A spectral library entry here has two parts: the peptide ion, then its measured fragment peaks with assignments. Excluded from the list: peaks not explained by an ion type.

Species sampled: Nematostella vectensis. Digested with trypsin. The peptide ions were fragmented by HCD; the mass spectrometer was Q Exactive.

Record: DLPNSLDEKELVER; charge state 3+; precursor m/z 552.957
175.120; 0.131 "y(1)+" / 201.124; 1.000 "a(2)+" / 229.119; 0.245 "b(2)+"
281.125; 0.018 "internal PNS-H2O" / 299.136; 0.107 "internal PNS" / 304.163; 0.063 "y(2)+"
342.207; 0.070 "internal ELV" / 403.232; 0.115 "y(3)+" / 442.748; 0.071 "y(7)-H2O++"
451.753; 0.048 "y(7)++" / 476.919; 0.081 "y(12)+++" / 516.321; 0.119 "y(4)+"
527.247; 0.105 "b(5)+" / 600.321; 0.019 "y(10)-H2O++" / 609.322; 0.080 "y(10)++"
645.360; 0.153 "y(5)+" / 657.834; 0.020 "y(11)-NH3++" / 666.352; 0.104 "y(11)++"
705.869; 0.038 "y(12)-H2O++" / 706.362; 0.037 "y(12)-NH3++" / 714.873; 0.296 "y(12)++"
773.454; 0.060 "y(6)+" / 902.488; 0.045 "y(7)+" / 1017.531; 0.097 "y(8)+"
1130.609; 0.034 "y(9)+" / 1217.637; 0.070 "y(10)+"
Match probability: 99%

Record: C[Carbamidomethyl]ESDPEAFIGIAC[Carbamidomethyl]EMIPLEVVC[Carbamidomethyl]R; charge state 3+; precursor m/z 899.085
185.130; 0.042 "internal IA" / 211.146; 0.062 "internal IP" / 232.076; 0.049 "internal AC[Carbamidomethyl]"
243.133; 0.046 "internal LE" / 290.082; 0.151 "b(2)+" / 335.151; 0.052 "y(2)+"
340.190; 0.054 "internal PLE" / 361.119; 0.050 "internal AC[Carbamidomethyl]E" / 421.125; 0.056 "internal C[Carbamidomethyl]EM"
434.218; 0.058 "y(3)+" / 436.736; 0.142 "y(7)++" / 492.141; 0.040 "b(4)+"
533.291; 0.044 "y(4)+" / 789.276; 0.060 "b(7)+" / 872.467; 1.000 "y(7)+"
936.342; 0.141 "b(8)+" / 985.554; 0.076 "y(8)+" / 1049.426; 0.076 "b(9)+"
1106.456; 0.158 "b(10)+" / 1219.525; 0.076 "b(11)+" / 1245.628; 0.080 "y(10)+"
1405.667; 0.085 "y(11)+" / 1476.705; 0.054 "y(12)+"
Match probability: 99%

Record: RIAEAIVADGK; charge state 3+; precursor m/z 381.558
84.045; 0.078 "immonium E-H2O" / 84.082; 0.218 "immonium K-NH3" / 86.097; 1.000 "immonium L/I"
88.040; 0.031 "immonium D" / 101.108; 0.037 "immonium K" / 102.056; 0.069 "immonium E"
112.087; 0.014 "immonium R-NH3" / 129.103; 0.355 "y(1)-H2O+" / 130.087; 0.076 "y(1)-NH3+"
147.113; 0.164 "y(1)+" / 186.124; 0.062 "y(2)-H2O+" / 187.108; 0.016 "y(2)-NH3+"
204.135; 0.246 "y(2)+" / 245.138; 0.012 "y(5)++" / 262.151; 0.108 "b(5)-H2O++"
313.235; 0.011 "a(3)+" / 319.161; 0.113 "y(3)+" / 341.229; 0.020 "b(3)+"
372.189; 0.034 "y(4)-H2O+" / 390.199; 0.155 "y(4)+" / 442.279; 0.019 "a(4)+"
470.274; 0.203 "b(4)+" / 489.269; 0.170 "y(5)+" / 513.319; 0.086 "a(5)+"
541.311; 0.328 "b(5)+" / 602.356; 0.041 "y(6)+" / 626.398; 0.051 "a(6)+"
654.395; 0.088 "b(6)+"
Match probability: 99%

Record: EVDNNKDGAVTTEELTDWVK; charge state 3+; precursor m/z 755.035
159.092; 0.349 "immonium W" / 201.124; 1.000 "a(2)+" / 211.109; 0.173 "b(2)-H2O+"
229.119; 0.271 "b(2)+" / 244.093; 0.200 "internal DGA" / 246.182; 0.204 "y(2)+"
312.155; 0.156 "internal LTD-H2O" / 330.168; 0.106 "internal LTD" / 403.163; 0.118 "internal TDW"
432.262; 0.348 "y(3)+" / 459.210; 0.122 "internal ELTD" / 502.234; 0.107 "internal TDWV"
547.294; 0.274 "y(4)+" / 648.340; 0.576 "y(5)+" / 761.421; 0.496 "y(6)+"
782.389; 0.223 "y(14)++" / 815.365; 0.117 "b(7)+" / 872.452; 0.106 "y(7)-H2O+"
890.467; 0.671 "y(7)+" / 925.400; 0.258 "b(9)-H2O+" / 926.410; 0.259 "b(9)-H2O+ isotope"
943.413; 0.313 "b(9)+" / 1001.492; 0.104 "y(8)-H2O+" / 1009.471; 0.171 "b(18)++"
1019.508; 0.648 "y(8)+" / 1024.479; 0.151 "b(10)-H2O+" / 1025.469; 0.141 "b(10)-NH3+"
1042.483; 0.208 "b(10)+" / 1120.553; 0.476 "y(9)+" / 1221.602; 0.394 "y(10)+"
Match probability: 99%

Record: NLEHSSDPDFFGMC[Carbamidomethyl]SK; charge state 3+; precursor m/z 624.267
129.103; 0.760 "y(1)-H2O+" / 133.044; 0.194 "immonium C(cam)" / 147.113; 0.125 "y(1)+"
200.140; 0.264 "a(2)+" / 228.135; 0.176 "b(2)+" / 234.145; 0.167 "y(2)+"
349.099; 0.095 "internal GMC[Carbamidomethyl]" / 394.178; 0.404 "y(3)+" / 427.157; 0.110 "internal HSSD"
494.234; 0.112 "b(4)+" / 525.217; 0.145 "y(4)+" / 581.269; 0.096 "b(5)+"
582.239; 1.000 "y(5)+" / 729.307; 0.572 "y(6)+" / 765.321; 0.076 "b(7)-H2O+"
766.310; 0.068 "b(7)-NH3+" / 783.329; 0.476 "b(7)+" / 876.374; 0.191 "y(7)+"
995.409; 0.448 "b(9)+" / 1142.478; 0.128 "b(10)+"
Match probability: 99%

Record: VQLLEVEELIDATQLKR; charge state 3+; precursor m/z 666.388
175.120; 0.170 "y(1)+" / 200.140; 0.070 "a(2)+" / 211.109; 0.330 "b(2)-NH3+"
228.135; 1.000 "b(2)+" / 300.155; 0.043 "internal IDA" / 303.215; 0.067 "y(2)+"
338.209; 0.039 "internal LLE-H2O" / 341.220; 0.225 "b(3)+" / 342.206; 0.037 "internal LEV"
343.199; 0.172 "internal TQL" / 355.235; 0.037 "internal QLL" / 356.220; 0.138 "internal LLE"
358.161; 0.109 "internal EVE" / 372.178; 0.063 "internal EEL" / 407.231; 0.042 "y(7)-H2O++"
416.300; 0.050 "y(3)+" / 471.246; 0.091 "internal LEVE" / 544.359; 0.059 "y(4)+"
566.325; 0.043 "b(5)-NH3+" / 645.407; 0.094 "y(5)+" / 649.363; 0.038 "y(11)-H2O++"
658.369; 0.098 "y(11)++" / 707.901; 0.136 "y(12)++" / 716.444; 0.210 "y(6)+"
763.414; 0.044 "y(13)-H2O++" / 772.422; 0.135 "y(13)++" / 772.926; 0.142 "y(13)++ isotope"
828.964; 0.192 "y(14)++" / 831.471; 0.423 "y(7)+" / 885.508; 0.234 "y(15)++"
941.023; 0.053 "y(16)-NH3++" / 941.517; 0.067 "y(16)-NH3++ isotope" / 944.560; 0.330 "y(8)+"
1057.648; 0.166 "y(9)+" / 1186.684; 0.154 "y(10)+" / 1315.728; 0.167 "y(11)+"
1414.786; 0.064 "y(12)+"
Match probability: 99%